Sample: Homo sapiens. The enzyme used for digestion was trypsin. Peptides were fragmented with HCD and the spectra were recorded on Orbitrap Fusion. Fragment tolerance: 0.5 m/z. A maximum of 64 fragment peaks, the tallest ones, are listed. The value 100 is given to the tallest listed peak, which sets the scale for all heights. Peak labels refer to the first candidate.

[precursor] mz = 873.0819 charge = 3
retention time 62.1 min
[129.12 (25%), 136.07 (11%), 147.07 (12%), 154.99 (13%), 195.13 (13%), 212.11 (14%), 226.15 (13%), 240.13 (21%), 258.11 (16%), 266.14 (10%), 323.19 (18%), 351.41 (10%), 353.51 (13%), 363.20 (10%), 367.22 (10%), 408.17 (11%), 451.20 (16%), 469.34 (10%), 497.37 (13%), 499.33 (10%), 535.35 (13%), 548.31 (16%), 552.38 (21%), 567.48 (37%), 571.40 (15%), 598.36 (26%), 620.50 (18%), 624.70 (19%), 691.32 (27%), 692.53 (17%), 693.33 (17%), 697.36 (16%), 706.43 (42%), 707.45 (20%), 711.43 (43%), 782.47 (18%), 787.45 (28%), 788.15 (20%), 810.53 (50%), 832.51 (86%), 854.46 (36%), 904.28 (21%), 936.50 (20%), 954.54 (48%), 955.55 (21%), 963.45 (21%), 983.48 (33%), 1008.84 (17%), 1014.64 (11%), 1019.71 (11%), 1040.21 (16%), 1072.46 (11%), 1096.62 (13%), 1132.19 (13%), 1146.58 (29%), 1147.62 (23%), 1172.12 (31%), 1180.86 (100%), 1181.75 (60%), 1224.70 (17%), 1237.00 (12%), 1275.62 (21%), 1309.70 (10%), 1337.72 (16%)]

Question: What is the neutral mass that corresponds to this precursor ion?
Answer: It is 2616.224 Da, since (m/z − 1.00728) × 3 gives that value.

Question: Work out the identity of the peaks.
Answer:
147.07 → y1 +K
620.50 → y4 +MRW
691.32 → y5 +A
854.46 → y6 +Y
983.48 → y7 +E
1146.58 → y8 +Y
1275.62 → y9 +E
832.51 → y13++
1132.19 → y18++
1180.86 → y19++ +P
787.45 → y19+++
258.11 → b2 +EQ
954.54 → b8
598.36 → b11++ +PGS
129.12 → y1-H2O
240.13 → b2-H2O
936.50 → b8-H2O
136.07 → imm Y
955.55 → b8 isotope
1147.62 → y8 isotope

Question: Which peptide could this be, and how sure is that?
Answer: EQPPRFAQPGSFEYEYAMRWK 99%

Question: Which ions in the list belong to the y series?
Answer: y1, y4, y5, y6, y7, y8, y9, y13, y18 and y19.

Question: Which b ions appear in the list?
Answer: b2, b8 and b11.